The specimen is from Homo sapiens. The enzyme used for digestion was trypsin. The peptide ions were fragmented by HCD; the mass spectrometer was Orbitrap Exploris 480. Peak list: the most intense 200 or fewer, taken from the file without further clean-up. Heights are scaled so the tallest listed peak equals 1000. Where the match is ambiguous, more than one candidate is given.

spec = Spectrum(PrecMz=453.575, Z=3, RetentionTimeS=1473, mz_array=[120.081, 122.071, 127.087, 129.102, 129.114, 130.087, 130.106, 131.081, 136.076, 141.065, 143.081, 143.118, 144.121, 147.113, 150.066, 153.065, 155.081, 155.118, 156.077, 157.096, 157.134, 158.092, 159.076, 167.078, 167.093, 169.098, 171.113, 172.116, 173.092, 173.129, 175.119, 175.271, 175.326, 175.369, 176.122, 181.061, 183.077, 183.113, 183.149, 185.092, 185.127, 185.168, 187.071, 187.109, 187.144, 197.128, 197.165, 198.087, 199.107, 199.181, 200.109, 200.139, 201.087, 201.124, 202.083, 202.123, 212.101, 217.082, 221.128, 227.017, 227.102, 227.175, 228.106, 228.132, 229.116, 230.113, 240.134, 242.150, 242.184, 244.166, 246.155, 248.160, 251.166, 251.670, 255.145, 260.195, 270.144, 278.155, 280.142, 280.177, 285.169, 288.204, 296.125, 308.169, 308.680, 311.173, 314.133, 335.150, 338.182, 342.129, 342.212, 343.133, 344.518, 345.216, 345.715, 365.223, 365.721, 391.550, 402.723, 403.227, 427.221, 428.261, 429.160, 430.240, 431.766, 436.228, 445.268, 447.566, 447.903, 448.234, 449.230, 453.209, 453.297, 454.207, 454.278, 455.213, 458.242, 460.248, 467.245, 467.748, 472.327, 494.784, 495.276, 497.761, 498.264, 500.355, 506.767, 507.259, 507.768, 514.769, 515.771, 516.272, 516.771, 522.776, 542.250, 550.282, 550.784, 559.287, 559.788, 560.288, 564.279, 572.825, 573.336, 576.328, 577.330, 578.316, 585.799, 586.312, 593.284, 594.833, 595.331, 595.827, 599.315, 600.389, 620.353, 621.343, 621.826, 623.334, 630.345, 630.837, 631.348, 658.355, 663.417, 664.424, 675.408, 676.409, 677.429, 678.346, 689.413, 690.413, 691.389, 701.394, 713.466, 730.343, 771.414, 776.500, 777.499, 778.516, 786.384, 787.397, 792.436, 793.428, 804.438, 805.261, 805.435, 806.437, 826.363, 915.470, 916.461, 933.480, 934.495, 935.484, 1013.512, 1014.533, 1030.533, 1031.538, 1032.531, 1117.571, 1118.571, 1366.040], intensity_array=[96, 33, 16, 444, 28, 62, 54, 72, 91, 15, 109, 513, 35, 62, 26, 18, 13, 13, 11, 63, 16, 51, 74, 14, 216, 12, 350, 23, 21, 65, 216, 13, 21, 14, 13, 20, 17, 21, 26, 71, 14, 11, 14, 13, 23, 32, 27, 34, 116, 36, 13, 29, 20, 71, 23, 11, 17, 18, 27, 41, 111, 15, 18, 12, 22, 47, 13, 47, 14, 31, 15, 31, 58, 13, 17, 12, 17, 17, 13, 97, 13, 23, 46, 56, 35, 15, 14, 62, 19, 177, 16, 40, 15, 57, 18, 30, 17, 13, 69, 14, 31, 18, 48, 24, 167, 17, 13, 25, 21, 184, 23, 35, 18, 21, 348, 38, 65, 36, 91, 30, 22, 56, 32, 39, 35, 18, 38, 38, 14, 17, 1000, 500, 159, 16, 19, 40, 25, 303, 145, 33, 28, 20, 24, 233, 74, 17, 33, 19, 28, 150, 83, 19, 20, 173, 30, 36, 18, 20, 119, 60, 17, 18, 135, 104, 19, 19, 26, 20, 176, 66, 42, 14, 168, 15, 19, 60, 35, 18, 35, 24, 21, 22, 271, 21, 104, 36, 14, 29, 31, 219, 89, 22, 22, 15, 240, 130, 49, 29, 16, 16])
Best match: VAASPEDIKLC[Carbamidomethyl]R (99%)
Mods: carbamidomethylation on C11
Formula: C57H99N17O19S
Bonds covered: 10 of 11
Order not fixed by the main ion series: V1-A2
Fragment ions: 129.114 imm. R, 131.081 internal-AS-CO, 141.065 internal-AS-H2O, 143.081 internal-AA, 143.118 a(2), 144.121 a(2) isotope, 157.096 internal-SP-CO, 158.092 y(1)-NH3, 159.076 internal-AS, 171.113 b(2), 172.116 b(2) isotope, 175.119 y(1), 185.092 internal-SP, 199.107 internal-PE-CO, 200.109 internal-PE-CO isotope, 201.124 internal-DI-CO, 212.101 internal-AAS-H2O, 227.102 internal-PE, 228.106 internal-PE isotope, 229.116 internal-DI, 230.113 internal-AAS, 242.150 b(3), 242.184 internal-IK, 296.125 internal-SPE-H2O, 311.173 b(4)-H2O, 314.133 internal-SPE, 335.150 y(2), 342.129 internal-PED, 343.133 internal-PED isotope, 402.723 y(6)++, 403.227 y(6)++ isotope, 429.160 internal-SPED, 448.234 y(3), 455.213 internal-PEDI, 458.242 y(7)-H2O++, 467.245 y(7)++, 467.748 y(7)++ isotope, 506.767 y(8)-H2O++, 507.259 y(8)-NH3++, 515.771 y(8)++, 516.272 y(8)++ isotope, 516.771 y(8)++ 2nd isotope, 550.282 y(9)-H2O++, 550.784 y(9)-H2O++ isotope, 559.287 y(9)++, 559.788 y(9)++ isotope, 560.288 y(9)++ 2nd isotope, 576.328 y(4), 577.330 y(4) isotope, 585.799 y(10)-H2O++, 689.413 y(5), 690.413 y(5) isotope, 804.438 y(6), 805.435 y(6) isotope, 806.437 y(6) 2nd isotope, 915.470 y(7)-H2O, 916.461 y(7)-NH3, 933.480 y(7), 1013.512 y(8)-NH3, 1030.533 y(8), 1031.538 y(8) isotope, 1117.571 y(9), 1118.571 y(9) isotope